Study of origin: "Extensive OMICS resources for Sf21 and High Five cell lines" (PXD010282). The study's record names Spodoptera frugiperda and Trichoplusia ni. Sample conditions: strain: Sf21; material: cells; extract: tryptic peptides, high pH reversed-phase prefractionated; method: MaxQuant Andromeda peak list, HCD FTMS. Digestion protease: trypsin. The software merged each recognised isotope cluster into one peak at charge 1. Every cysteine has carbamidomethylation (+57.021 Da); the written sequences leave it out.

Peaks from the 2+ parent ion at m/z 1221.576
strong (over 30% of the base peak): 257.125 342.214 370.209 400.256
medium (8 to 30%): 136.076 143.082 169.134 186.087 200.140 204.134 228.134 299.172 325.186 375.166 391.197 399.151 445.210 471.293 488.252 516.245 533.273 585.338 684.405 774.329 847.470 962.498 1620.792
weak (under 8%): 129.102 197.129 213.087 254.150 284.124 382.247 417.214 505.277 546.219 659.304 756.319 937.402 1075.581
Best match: AANLYSSDPDADFLDYVNAPVGK - 99%
PTMs: none; Formula: C109H160N26O38; Share of listed intensity explained: 89%; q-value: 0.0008; Observed mass: 2441.137 Da; Residues whose order the peaks leave open: S6-D8, P9-F13, P20-V21, G22-K23
Marked peaks: 204.134 (y2 +GK); 400.256 (y4 +PV); 471.293 (y5 +A); 585.338 (y6 +N); 684.405 (y7 +V); 847.470 (y8 +Y); 962.498 (y9 +D); 1075.581 (y10 +L); 1620.792 (y15); 143.082 (b2 +AA); 257.125 (b3 +N); 370.209 (b4 +L); 533.273 (b5 +Y); 129.102 (y1-H2O); 382.247 (y4-H2O); 516.245 (b5-NH3); 342.214 (a4); 505.277 (a5); 169.134 (internal PV-CO); 186.087 (internal AN); 197.129 (internal PV); 200.140 (internal NL-CO); 213.087 (internal DP); 228.134 (internal NL); 254.150 (internal PVG); 284.124 (internal PDA); 299.172 (internal ANL); 325.186 (internal APVG); 391.197 (internal NLY); 399.151 (internal DPDA); 546.219 (internal PDADF); 659.304 (internal PDADFL); 136.076 (Imm-Y)